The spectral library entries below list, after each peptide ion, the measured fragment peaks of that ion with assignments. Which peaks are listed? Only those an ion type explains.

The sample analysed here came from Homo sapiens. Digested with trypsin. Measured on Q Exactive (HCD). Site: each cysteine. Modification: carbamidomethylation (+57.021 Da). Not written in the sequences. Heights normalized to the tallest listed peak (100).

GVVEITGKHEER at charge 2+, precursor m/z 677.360
110.072 11 imm(H)
129.102 45 a2
157.097 22 b2
175.119 24 y1
201.122 3 internal VE-CO
215.138 7 internal IT
229.118 23 internal VE
256.165 33 b3
304.161 18 y2
357.213 10 a4
385.208 29 b4
428.718 10 y7++
433.200 8 y3
485.259 14 y8++
540.773 10 y9-H2O++
549.779 19 y9++
570.261 29 y4
590.304 3 b11++
599.312 33 y10++
668.357 13 p-H2O++
698.350 7 y5
755.377 49 y6
856.425 100 y7
969.509 47 y8
1050.549 7 b10
1080.531 7 y9-H2O
1098.552 51 y9
1197.621 22 y10
P(correct): 0.99

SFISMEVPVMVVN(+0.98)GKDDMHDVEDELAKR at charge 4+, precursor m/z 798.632
102.055 5 imm(E)
104.053 6 imm(M)
120.081 18 imm(F)
169.133 13 internal VP-CO
175.119 10 y1
191.085 11 internal SM-CO
197.128 17 internal VP
201.123 13 internal IS
207.113 100 a2
219.080 15 internal SM
235.107 66 b2
261.090 12 internal ME
328.169 12 internal PVM
348.122 32 internal SME
348.191 6 b3
417.213 5 b4-H2O
427.236 14 internal VPVM
447.191 7 internal SMEV
487.329 7 y4
526.302 6 internal PVMVV
616.370 17 y5
641.332 8 internal PVMVVN(+0.98)
671.823 5 y11++
734.677 4 y19+++
860.448 6 y7
879.407 19 y15++
936.921 20 y16++
959.513 11 y8
986.455 20 y17++
1035.989 14 y18++
1074.541 10 y9
1101.508 19 y19++
1151.036 5 y20++
1190.568 7 y21-H2O++
1199.569 46 y21++
1211.591 5 y10
1342.644 5 y11
1457.652 5 y12
1757.809 5 y15
P(correct): 0.99